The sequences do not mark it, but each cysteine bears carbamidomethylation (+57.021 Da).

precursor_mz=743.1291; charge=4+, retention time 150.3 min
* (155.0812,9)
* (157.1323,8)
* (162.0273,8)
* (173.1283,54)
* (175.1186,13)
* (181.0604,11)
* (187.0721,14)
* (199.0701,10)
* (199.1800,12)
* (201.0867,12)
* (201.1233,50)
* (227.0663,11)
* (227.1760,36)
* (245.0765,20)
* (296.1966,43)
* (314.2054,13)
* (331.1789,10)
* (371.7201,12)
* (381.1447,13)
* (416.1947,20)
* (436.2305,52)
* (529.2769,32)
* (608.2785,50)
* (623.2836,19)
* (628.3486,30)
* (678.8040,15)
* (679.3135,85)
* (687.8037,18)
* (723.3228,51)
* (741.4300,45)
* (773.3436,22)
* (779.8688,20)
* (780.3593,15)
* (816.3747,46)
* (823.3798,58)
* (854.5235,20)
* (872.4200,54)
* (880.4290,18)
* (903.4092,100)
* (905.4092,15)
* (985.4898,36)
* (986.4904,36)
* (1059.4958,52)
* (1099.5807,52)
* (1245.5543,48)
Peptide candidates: {"EDPGGFGIVLLLLSIAEGEGVSHAGDNFR": 0.99}
Modified residues: none | Chemical formula: C132H205N35O43 | Theoretical neutral mass: 2968.4931 Da | Error: -1.9 ppm | Intensity explained: 80% | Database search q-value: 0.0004 | Observed mass: 2968.487 Da | Order taken from the database: E1-D2, P3-I8, G18-E19, G20-V21, G25-D26, N27-F28
Ion assignments: y8 at 903.4092; y6 at 679.3135; y16++ at 823.3798; b9 at 872.4200; LS-CO internal at 173.1283; y10 at 1059.4958; y3 at 436.2305; y14++ at 723.3228; LS internal at 201.1233; y5 at 608.2785; y12 at 1245.5543; y7 at 816.3747; LLS-H2O internal at 296.1966; b10 isotope at 986.4904; b10 at 985.4898; LL internal at 227.1760; PGGFGI internal at 529.2769; b8 at 773.3436; PGGFG internal at 416.1947; y15++ at 779.8688; b2 at 245.0765; y12++ at 623.2836; y13++ at 687.8037; y13-H2O++ at 678.8040; EG internal at 187.0721; LLS internal at 314.2054; y1 at 175.1186; LL-CO internal at 199.1800; AE internal at 201.0867; b2-H2O at 227.0663; PG internal at 155.0812

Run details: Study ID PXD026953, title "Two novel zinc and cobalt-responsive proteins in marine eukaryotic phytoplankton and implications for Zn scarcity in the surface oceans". Sample details: organism: Thalassiosira pseudonana; strain: CCMP1335; material: whole cells; treatment: cobalt added (no zinc); time: log phase; medium: EDTA-buffered trace metal seawater medium. For digestion, trypsin was used. Analysis was carried out on Q Exactive.